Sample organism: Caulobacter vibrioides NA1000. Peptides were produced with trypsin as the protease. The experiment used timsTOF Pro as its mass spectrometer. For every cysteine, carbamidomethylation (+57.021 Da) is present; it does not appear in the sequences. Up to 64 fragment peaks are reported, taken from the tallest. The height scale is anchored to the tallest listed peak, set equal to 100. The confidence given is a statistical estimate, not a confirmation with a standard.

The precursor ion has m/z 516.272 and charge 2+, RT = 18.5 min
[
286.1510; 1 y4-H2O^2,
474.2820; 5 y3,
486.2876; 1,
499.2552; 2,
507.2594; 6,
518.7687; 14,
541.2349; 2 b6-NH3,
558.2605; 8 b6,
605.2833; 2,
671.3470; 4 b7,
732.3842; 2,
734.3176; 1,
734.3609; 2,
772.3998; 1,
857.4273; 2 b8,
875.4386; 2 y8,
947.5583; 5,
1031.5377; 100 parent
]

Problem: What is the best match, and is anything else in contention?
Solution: RATGGDLWR
Estimated probability: 99%